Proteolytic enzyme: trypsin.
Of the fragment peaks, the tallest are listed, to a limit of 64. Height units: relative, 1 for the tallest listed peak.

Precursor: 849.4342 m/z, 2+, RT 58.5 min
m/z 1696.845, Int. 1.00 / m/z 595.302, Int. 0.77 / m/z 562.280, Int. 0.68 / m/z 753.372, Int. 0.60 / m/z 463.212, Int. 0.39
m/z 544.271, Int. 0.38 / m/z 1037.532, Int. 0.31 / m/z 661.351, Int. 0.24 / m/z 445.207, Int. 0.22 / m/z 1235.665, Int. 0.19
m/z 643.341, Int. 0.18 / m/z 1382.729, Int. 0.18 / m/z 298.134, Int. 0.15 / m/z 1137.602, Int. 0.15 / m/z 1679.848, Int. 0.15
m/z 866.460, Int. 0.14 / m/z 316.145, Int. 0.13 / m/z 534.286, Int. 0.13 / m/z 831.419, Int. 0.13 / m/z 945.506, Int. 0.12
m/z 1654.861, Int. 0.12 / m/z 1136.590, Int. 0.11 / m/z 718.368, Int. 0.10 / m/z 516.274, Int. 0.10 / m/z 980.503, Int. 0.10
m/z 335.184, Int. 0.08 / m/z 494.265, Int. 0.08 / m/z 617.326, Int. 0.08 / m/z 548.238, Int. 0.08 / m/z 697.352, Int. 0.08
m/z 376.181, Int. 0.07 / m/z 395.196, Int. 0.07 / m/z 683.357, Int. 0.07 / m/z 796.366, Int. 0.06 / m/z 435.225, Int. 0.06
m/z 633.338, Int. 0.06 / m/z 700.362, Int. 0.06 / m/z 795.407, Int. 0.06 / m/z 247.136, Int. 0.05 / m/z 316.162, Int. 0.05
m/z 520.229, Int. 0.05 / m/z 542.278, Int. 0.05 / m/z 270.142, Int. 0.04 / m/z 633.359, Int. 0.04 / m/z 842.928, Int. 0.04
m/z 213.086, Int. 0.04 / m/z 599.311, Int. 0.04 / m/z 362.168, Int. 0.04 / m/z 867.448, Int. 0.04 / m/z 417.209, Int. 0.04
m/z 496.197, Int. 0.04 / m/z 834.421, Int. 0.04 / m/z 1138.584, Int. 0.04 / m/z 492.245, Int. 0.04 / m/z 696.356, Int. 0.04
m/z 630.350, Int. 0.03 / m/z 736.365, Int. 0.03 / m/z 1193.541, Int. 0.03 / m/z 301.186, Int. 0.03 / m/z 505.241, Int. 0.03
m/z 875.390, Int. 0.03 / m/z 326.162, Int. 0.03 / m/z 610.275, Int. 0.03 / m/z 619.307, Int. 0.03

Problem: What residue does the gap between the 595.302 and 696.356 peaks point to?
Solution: The match is threonine (T): gap 101.054, residue mass 101.048.

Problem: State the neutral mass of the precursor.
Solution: Result 1696.854 Da; calc: (m/z − 1.00728) × 2.

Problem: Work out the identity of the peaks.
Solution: y5 595.302 | y6 +T 696.356 | y7 +G 753.372 | y8 +I 866.460 | y9 +N 980.503 | y10 +G 1037.532 | y11 +V 1136.590 | y12 +V 1235.665 | y13 +F 1382.729 | b3 +ESV 316.145 | b4 +F 463.212 | b5 +V 562.280 | b6 +V 661.351 | b7 +G 718.368 | b9 +NI 945.506 | y7-NH3 736.365 | y13-NH3^2 683.357 | b3-H2O 298.134 | b4-H2O 445.207 | b5-H2O 544.271 | b6-H2O 643.341 | b7-H2O 700.362 | a4 435.225 | a5 534.286 | a6 633.359 | internal-TPY 362.168 | y11+i 1137.602

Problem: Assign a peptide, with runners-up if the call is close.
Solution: ESVFVVGNIGTPYTSK - confident, 99%

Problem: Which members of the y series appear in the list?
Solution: y5, y6, y7, y8, y9, y10, y11, y12 and y13.

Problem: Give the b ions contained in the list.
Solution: b3, b4, b5, b6, b7 and b9.

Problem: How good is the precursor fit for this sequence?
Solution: The expected m/z is 849.4409, making the error -7.9 ppm.